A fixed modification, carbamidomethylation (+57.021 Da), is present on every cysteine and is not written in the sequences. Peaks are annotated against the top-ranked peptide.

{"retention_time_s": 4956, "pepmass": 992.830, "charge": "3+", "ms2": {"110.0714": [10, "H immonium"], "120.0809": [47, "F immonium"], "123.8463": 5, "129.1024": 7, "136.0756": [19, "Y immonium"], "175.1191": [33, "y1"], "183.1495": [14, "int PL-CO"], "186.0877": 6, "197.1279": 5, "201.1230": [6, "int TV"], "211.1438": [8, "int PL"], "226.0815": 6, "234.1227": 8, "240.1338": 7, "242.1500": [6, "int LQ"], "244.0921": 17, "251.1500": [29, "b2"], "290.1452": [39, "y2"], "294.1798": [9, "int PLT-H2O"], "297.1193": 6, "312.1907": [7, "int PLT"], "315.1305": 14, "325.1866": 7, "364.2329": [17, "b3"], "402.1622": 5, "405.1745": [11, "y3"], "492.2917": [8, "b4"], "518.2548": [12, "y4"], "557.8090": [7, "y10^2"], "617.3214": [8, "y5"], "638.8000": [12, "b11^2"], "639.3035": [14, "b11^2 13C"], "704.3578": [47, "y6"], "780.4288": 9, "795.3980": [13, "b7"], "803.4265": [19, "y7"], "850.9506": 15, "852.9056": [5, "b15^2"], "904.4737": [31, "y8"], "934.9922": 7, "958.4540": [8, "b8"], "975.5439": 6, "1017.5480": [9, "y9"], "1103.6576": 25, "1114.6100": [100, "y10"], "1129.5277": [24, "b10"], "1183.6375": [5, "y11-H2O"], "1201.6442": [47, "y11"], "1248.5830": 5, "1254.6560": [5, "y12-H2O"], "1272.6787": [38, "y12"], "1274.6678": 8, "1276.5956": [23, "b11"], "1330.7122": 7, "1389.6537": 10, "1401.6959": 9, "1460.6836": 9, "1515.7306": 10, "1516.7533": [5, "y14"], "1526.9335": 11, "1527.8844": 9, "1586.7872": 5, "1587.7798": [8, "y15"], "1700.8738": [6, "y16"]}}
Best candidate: LHLQSTDYGNFLAN[Deamidated]EASPLTVSVIDDR
Confidence: medium, 80%
Other contenders: LHLQSTDYGNFLANEASPLTVSVIDDR via the M+1 peak, very low, 15%
Either deamidation, or the instrument picked a heavier isotope.
Organism: Homo sapiens

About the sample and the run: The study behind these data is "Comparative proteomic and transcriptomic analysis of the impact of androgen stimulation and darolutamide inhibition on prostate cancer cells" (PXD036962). Species: Homo sapiens. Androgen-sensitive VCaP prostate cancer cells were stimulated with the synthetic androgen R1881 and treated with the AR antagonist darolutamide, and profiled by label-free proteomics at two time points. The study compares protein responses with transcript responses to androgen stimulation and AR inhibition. The sample: strain: VCaP; material: prostate cancer cell line. The digestion used trypsin. Mass spectrometer Q Exactive Plus, fragmentation HCD.